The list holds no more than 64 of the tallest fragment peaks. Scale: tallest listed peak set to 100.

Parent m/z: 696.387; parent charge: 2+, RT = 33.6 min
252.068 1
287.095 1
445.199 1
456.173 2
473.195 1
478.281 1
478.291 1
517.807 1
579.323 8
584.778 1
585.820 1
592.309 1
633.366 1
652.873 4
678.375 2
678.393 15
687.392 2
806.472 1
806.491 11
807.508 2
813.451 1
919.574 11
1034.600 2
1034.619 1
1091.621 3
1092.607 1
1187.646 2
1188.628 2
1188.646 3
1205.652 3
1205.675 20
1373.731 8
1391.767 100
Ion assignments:
456.17,b5-NH3
473.20,b5
478.28,y4
517.81,y9++
579.32,y5
652.87,y12++
678.39,y6
687.39,prec-H2O++
806.49,y7
813.45,b8
919.57,y8
1034.60,y9
1091.62,y10
1187.65,y11-H2O
1188.65,y11-NH3
1205.68,y11
1391.77,prec
Peptide candidates:
1. SVNGDLKVTGFVR [99%]
Modified residues: none | Molecular formula: C61H102N18O19 | Monoisotopic mass: 1390.7569 Da | Matched intensity: 86% | Bonds covered: 9 of 12 | Source protein: Elongation factor Ts (tsf, A0A3M7L7Q4) | Measured neutral mass: 1390.759 Da | Order not shown by the fragments: G10-R13

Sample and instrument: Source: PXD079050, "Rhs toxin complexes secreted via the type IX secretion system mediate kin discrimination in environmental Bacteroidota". The sample was taken from Chryseobacterium nematophagum. Conditions of this sample: material: culture supernatant (secreted proteins); time: overnight culture; extract: TCA precipitation. Protease for the digest: trypsin. The mass spectrometer was timsTOF HT.